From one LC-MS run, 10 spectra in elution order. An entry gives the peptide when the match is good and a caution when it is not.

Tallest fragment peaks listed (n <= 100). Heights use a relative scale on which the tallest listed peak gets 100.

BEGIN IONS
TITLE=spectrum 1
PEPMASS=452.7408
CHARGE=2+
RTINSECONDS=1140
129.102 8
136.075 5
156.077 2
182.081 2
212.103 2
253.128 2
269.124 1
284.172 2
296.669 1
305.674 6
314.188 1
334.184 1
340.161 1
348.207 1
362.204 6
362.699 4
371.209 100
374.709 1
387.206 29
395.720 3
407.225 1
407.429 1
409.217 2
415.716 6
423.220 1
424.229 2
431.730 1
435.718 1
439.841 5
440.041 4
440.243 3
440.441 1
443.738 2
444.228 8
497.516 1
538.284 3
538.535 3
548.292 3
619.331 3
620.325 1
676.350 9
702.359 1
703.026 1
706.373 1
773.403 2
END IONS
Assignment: GGPGARARY [0.99]
Matched intensity: 36% | Observed mass: 903.467 Da
Peak labels: 136.075 is Y immonium, 182.081 is y1+, 212.103 is b3+, 269.124 is b4+, 340.161 is b5+, 362.204 is b8++, 387.206 is y7-NH3++, 395.720 is y7++, 409.217 is y3+, 415.716 is y8-NH3++, 424.229 is y8++, 443.738 is precursor-H2O++, 444.228 is precursor-NH3++, 548.292 is y4-NH3+, 619.331 is y5-NH3+, 676.350 is y6-NH3+, 706.373 is b8-NH3+, 773.403 is y7-NH3+

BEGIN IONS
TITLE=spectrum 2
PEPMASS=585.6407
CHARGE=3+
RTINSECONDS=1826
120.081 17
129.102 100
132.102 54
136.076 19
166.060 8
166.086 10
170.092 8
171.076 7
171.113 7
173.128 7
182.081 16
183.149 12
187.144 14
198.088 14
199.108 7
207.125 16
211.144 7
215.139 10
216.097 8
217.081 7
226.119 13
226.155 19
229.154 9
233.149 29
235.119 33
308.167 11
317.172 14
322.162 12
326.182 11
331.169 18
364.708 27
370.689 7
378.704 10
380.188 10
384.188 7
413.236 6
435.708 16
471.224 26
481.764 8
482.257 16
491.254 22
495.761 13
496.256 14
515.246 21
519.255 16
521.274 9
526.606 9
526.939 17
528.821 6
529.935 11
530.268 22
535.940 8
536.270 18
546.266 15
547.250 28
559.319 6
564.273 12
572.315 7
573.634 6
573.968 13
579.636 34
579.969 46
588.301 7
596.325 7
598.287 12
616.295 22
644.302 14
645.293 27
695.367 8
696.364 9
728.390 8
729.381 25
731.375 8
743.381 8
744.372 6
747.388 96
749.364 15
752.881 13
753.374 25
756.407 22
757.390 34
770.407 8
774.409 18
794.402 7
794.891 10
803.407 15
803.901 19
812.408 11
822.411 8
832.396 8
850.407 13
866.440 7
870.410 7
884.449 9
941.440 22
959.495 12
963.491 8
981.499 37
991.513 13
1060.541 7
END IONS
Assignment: QSKGYPLPHPKSSDTL [0.99]
Matched intensity: 55% | Observed mass: 1753.900 Da
Peak labels: 132.102 is y1+, 136.076 is Y immonium, 183.149 is internal PL-CO, 198.088 is b2-H2O+, 207.125 is internal PH-CO, 211.144 is internal PL, 215.139 is y2-H2O+, 216.097 is b2+, 217.081 is internal DT, 226.155 is internal PK, 233.149 is y2+, 235.119 is internal PH, 322.162 is b6-H2O++, 326.182 is b3-H2O+, 331.169 is b6++, 378.704 is b7-H2O++, 384.188 is b4-NH3+, 491.254 is y9++, 495.761 is b9-H2O++, 496.256 is b9-NH3++, 515.246 is internal PKSSD, 546.266 is b5-H2O+, 547.250 is b5-NH3+, 564.273 is b5+, 579.636 is precursor-H2O+++, 579.969 is precursor-NH3+++, 596.325 is y11++, 616.295 is internal PKSSDT, 644.302 is b6-NH3+, 695.367 is b13-H2O++, 729.381 is y7-H2O+, 747.388 is y7+, 752.881 is b14-H2O++, 753.374 is b14-NH3++, 756.407 is b7-H2O+, 757.390 is b7-NH3+, 770.407 is y14++, 774.409 is b7+, 803.407 is b15-H2O++, 803.901 is b15-NH3++, 812.408 is b15++, 866.440 is y8-H2O+, 884.449 is y8+, 963.491 is y9-H2O+, 981.499 is y9+

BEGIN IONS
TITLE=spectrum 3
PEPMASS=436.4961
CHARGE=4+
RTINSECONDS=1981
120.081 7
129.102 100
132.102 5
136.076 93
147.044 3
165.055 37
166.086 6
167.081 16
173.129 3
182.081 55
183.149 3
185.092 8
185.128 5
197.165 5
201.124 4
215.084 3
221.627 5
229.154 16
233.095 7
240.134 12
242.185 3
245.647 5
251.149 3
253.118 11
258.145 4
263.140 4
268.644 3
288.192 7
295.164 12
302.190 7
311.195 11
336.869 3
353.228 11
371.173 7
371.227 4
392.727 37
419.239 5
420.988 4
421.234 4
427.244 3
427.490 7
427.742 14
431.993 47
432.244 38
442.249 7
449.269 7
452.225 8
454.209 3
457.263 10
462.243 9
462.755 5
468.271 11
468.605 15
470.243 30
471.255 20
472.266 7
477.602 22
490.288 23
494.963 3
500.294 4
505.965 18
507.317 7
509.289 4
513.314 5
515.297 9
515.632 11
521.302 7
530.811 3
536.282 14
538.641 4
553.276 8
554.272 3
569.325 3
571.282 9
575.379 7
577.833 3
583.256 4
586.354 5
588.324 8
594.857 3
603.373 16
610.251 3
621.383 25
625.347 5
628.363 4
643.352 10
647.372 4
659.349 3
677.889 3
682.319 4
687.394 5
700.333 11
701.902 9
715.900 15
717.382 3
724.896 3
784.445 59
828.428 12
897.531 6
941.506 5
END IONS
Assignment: EMKVTEKIPVRHLY [0.99]
Matched intensity: 52% | Observed mass: 1741.955 Da
Peak labels: 136.076 is Y immonium, 173.129 is internal VT-CO, 182.081 is y1+, 201.124 is internal VT, 233.095 is a2+, 240.134 is internal EK-H2O, 242.185 is internal KI, 251.149 is internal HL, 258.145 is internal EK, 295.164 is y2+, 353.228 is internal PVR, 371.173 is b3-H2O+, 371.227 is internal EKI, 392.727 is y6++, 419.239 is y10+++, 431.993 is precursor-H2O++++, 432.244 is precursor-NH3++++, 449.269 is y7++, 470.243 is b4-H2O+, 471.255 is b8-H2O++, 490.288 is internal PVRH, 494.963 is y12+++, 513.314 is y8++, 521.302 is b13+++, 538.641 is y13+++, 569.325 is b10-H2O++, 571.282 is b5-H2O+, 577.833 is y9++, 588.324 is y4+, 603.373 is internal PVRHL, 628.363 is y10++, 647.372 is b11-H2O++, 677.889 is y11++, 687.394 is y5+, 700.333 is b6-H2O+, 715.900 is b12-H2O++, 724.896 is b12++, 784.445 is y6+, 828.428 is b7-H2O+, 897.531 is y7+, 941.506 is b8-H2O+

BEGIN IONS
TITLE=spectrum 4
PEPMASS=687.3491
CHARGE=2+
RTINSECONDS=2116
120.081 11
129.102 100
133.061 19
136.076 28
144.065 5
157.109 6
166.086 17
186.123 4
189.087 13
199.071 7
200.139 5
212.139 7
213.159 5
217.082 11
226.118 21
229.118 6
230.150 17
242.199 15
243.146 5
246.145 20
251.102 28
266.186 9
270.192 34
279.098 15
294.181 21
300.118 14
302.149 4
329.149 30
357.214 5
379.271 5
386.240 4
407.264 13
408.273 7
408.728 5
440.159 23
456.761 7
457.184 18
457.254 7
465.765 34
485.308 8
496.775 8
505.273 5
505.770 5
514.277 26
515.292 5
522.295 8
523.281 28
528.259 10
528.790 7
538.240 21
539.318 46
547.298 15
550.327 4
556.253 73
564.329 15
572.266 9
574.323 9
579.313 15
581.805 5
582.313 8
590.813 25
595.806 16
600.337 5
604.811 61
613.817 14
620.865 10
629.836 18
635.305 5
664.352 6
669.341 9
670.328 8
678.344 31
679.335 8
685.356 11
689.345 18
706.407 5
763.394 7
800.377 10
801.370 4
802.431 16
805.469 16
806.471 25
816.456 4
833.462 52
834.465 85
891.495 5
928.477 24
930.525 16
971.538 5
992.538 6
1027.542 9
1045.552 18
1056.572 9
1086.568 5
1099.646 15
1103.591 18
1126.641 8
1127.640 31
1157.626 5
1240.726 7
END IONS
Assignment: DTTKKDLKDYF [0.99]
Matched intensity: 35% | Observed mass: 1372.684 Da
Peak labels: 120.081 is F immonium, 136.076 is Y immonium, 166.086 is y1+, 189.087 is a2+, 199.071 is b2-H2O+, 217.082 is b2+, 300.118 is b3-H2O+, 329.149 is y2+, 357.214 is internal KDL, 456.761 is b8-H2O++, 457.254 is b8-NH3++, 465.765 is b8++, 485.308 is internal KKDL, 514.277 is b9-H2O++, 523.281 is b9++, 528.790 is y8++, 572.266 is y4+, 574.323 is b5+, 579.313 is y9++, 595.806 is b10-H2O++, 604.811 is b10++, 629.836 is y10++, 678.344 is precursor-H2O++, 685.356 is y5+, 689.345 is b6+, 800.377 is y6+, 802.431 is b7+, 928.477 is y7+, 930.525 is b8+, 1027.542 is b9-H2O+, 1045.552 is b9+, 1056.572 is y8+, 1157.626 is y9+

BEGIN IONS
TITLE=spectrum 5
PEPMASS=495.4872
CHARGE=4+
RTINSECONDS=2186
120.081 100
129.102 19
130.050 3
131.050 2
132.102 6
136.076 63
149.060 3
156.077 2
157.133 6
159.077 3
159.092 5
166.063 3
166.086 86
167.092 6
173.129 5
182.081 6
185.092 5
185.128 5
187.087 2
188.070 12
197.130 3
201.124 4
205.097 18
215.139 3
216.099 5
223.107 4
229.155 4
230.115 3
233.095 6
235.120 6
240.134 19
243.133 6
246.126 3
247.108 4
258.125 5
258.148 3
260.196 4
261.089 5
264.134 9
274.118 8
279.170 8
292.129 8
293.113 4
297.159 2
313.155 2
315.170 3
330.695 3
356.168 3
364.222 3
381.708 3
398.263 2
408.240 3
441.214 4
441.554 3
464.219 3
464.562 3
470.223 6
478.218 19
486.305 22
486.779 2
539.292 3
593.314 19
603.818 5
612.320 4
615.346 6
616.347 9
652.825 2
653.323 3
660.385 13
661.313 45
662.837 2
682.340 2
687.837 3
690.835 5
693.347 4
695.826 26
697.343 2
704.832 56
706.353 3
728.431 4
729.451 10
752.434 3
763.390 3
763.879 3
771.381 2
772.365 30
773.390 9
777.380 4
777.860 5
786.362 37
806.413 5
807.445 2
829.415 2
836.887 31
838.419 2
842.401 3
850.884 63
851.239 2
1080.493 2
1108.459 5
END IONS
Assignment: IHRADARQEEDSYEIF [0.90]
Matched intensity: 53% | Observed mass: 1977.920 Da
Peak labels: 120.081 is F immonium, 136.076 is Y immonium, 166.086 is y1+, 167.092 is y1+ isotope, 215.139 is internal EI-CO, 243.133 is internal EI, 279.170 is y2+, 293.113 is internal YE, 297.159 is b5++, 441.214 is b11+++, 470.223 is b12+++, 593.314 is b5+, 661.313 is b11++, 695.826 is b12-H2O++, 704.832 is b12++, 786.362 is b13++, 850.884 is b14++

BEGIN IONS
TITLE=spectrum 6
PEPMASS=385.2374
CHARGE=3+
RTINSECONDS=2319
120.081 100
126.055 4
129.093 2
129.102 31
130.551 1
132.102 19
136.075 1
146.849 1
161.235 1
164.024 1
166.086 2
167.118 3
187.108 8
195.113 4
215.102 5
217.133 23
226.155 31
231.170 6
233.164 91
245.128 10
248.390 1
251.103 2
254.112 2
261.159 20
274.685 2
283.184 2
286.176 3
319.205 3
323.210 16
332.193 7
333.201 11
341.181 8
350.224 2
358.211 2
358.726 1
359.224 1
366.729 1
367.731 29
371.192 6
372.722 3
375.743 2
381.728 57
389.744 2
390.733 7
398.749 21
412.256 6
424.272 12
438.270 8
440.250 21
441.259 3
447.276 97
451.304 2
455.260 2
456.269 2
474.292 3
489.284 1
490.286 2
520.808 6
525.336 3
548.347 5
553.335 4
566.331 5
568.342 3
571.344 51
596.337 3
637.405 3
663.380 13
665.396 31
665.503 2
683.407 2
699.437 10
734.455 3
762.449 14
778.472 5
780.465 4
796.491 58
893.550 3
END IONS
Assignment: IFPPKPKDVL [0.99]
Matched intensity: 74% | Observed mass: 1152.690 Da
Peak labels: 120.081 is F immonium, 132.102 is y1+, 167.118 is internal PP-CO, 187.108 is internal DV-CO, 195.113 is internal PP, 215.102 is internal DV, 217.133 is internal FP-CO, 226.155 is internal PK, 231.170 is y2+, 233.164 is a2+, 245.128 is internal FP, 261.159 is b2+, 286.176 is y5++, 323.210 is internal PPK, 332.193 is b6-NH3++, 341.181 is internal PKD, 350.224 is y6++, 358.211 is b3+, 389.744 is y7-H2O++, 398.749 is y7++, 438.270 is y8-H2O++, 440.250 is internal PKDV, 447.276 is y8++, 451.304 is internal PKPK, 455.260 is b4+, 474.292 is y4+, 520.808 is y9++, 553.335 is y5-H2O+, 566.331 is b5-NH3+, 571.344 is y5+, 663.380 is b6-NH3+, 665.396 is internal PKPKDV, 699.437 is y6+, 796.491 is y7+, 893.550 is y8+

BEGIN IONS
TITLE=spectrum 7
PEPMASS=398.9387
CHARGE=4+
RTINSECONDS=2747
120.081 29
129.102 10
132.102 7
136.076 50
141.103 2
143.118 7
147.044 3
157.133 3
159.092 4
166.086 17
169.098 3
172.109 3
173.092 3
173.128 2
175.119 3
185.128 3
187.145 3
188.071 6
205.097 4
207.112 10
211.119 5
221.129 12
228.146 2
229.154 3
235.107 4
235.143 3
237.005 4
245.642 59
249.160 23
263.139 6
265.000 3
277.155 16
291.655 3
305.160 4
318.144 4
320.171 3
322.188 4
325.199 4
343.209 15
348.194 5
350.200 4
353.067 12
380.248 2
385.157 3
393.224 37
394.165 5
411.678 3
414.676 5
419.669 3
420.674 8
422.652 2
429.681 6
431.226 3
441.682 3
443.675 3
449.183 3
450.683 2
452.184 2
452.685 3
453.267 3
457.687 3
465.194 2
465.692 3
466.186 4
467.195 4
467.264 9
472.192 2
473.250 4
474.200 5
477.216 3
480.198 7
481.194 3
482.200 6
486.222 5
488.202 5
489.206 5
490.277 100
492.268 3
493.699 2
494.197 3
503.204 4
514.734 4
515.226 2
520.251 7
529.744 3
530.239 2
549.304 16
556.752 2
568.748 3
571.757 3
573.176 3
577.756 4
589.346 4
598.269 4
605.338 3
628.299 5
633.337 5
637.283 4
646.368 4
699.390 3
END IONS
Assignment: unknown
Observed mass: 1591.726 Da

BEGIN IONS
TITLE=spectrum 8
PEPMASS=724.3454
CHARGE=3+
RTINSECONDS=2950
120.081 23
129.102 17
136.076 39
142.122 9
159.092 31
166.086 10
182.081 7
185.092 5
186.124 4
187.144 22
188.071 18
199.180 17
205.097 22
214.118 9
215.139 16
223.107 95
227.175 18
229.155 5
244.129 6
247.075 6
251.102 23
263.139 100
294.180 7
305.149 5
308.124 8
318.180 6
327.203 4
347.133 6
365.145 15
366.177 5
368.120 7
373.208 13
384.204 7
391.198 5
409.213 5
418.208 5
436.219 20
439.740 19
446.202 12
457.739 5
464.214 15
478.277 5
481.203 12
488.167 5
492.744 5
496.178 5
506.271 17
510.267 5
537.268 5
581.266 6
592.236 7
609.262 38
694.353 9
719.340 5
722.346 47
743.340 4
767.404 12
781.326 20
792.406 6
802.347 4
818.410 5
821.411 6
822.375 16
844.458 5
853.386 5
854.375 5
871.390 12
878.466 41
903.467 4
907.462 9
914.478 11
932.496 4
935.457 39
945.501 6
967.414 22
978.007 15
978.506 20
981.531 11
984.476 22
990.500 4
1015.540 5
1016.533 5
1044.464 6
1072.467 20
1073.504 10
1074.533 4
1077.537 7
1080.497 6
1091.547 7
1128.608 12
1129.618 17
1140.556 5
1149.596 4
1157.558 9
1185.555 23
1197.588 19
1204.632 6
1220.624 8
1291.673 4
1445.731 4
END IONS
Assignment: MDTSGKVVTATLWGEDADKF [0.90]
Matched intensity: 13% | Observed mass: 2170.014 Da
Peak labels: 120.081 is F immonium, 159.092 is W immonium, 166.086 is y1+, 247.075 is b2+, 294.180 is y2+, 391.198 is y3-H2O+, 409.213 is y3+, 537.268 is b11-H2O++, 719.340 is b7+, 781.326 is y7+, 818.410 is b8+, 903.467 is y17-H2O++, 967.414 is y8+, 990.500 is b10+, 1074.533 is b11-NH3+, 1080.497 is y9+, 1091.547 is b11+, 1204.632 is b12+

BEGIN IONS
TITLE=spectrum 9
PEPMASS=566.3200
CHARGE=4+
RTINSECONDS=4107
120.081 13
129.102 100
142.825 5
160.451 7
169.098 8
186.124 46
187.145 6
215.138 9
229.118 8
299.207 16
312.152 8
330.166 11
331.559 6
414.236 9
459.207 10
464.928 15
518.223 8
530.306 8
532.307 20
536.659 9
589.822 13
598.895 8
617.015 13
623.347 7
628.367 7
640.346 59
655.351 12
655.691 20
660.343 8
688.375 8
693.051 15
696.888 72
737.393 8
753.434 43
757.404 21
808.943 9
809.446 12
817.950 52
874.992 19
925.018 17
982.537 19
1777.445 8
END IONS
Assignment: GKIDTIEIITDRQSGKKRGF [0.90]
Matched intensity: 74% | Observed mass: 2261.251 Da
Peak labels: 120.081 is F immonium, 169.098 is b2-NH3+, 186.124 is b2+, 187.145 is internal TI-CO, 215.138 is internal TI, 229.118 is internal ID, 299.207 is b3+, 312.152 is internal IDT-H2O, 330.166 is internal IDT, 414.236 is b4+, 459.207 is internal DTIE, 464.928 is y12+++, 532.307 is y9++, 589.822 is y10++, 617.015 is y16+++, 628.367 is b6+, 640.346 is y11++, 655.351 is y17+++, 655.691 is y17+++ isotope, 688.375 is y12-NH3++, 693.051 is y18+++, 696.888 is y12++, 753.434 is y13++, 757.404 is b7+, 808.943 is y14-H2O++, 809.446 is y14-NH3++, 817.950 is y14++, 925.018 is y16++, 982.537 is y17++

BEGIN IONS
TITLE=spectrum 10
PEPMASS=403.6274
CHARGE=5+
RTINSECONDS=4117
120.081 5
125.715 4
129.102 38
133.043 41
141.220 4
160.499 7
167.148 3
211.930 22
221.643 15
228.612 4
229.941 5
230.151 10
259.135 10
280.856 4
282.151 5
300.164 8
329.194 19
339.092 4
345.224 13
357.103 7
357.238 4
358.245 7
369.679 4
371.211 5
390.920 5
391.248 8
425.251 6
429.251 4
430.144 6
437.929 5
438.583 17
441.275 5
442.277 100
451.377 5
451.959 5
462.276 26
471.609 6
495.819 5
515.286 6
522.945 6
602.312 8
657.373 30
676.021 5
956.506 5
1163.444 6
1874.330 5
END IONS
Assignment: TKKVGKAPKSAC(+57.02)GVC(+57.02)PGRL [0.90]
Matched intensity: 49% | Observed mass: 2013.101 Da
Peak labels: 133.043 is C(cam) immonium, 221.643 is y4++, 230.151 is b2+, 345.224 is y3+, 357.238 is b7++, 358.245 is b3+, 425.251 is y4-NH3+, 438.583 is b13+++, 442.277 is y4+, 471.609 is b14+++, 602.312 is y5+, 657.373 is b13++

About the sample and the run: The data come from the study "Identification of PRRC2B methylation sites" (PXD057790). The biological source of the sample is Homo sapiens. Anti-HA immunoprecipitation from HEK 293T cells; S-trap digestion with chymotrypsin, reduction and alkylation, Oasis HLB cleanup; nanoAcquity nanoLC on Q Exactive Plus, DDA Top10; Proteome Discoverer search for arginine methylation. The sample: strain: HEK 293T; extract: chymotrypsin digest. The protease used was chymotrypsin. Fragmentation technique: HCD.